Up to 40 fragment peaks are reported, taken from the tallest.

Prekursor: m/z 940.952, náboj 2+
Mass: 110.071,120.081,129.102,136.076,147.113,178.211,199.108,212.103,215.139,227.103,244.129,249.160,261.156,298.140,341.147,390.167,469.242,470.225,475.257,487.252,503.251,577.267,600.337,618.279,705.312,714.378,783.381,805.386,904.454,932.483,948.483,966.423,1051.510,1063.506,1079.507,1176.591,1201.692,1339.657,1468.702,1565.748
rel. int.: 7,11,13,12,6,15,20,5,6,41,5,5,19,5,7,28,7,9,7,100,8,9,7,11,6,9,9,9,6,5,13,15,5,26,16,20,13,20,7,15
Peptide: N[Deamidated]SIPEYIDSFNIPENK (0.99)
Theoretical neutral mass: 1879.8840 Da; Neutral mass: 1879.889 Da; Order not shown by the fragments: N1-I3, S9-F10, P13-E14
What each peak is: 120.081: Imm-F | 129.102: y1-H2O | 136.076: Imm-Y | 147.113: y1 | 199.108: internal PE-CO | 227.103: internal PE | 244.129: y2-NH3 | 261.156: y2 | 298.140: b3-H2O | 341.147: internal PEN | 390.167: internal PEY | 469.242: y4-H2O | 470.225: y4-NH3 | 487.252: y4 | 503.251: internal IPEY | 600.337: y5 | 618.279: internal PEYID | 705.312: b6 | 714.378: y6 | 783.381: y13++ | 948.483: y8 | 1063.506: y9 | 1176.591: y10 | 1339.657: y11 | 1468.702: y12 | 1565.748: y13

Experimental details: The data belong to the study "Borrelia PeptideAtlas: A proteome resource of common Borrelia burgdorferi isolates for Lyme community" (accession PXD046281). Source organism: Borreliella burgdorferi. Conditions of this sample: run type: fraction series; strain: B31-5A4; extract: total proteome, high pH reversed-phase fractionation; fraction: fraction 12.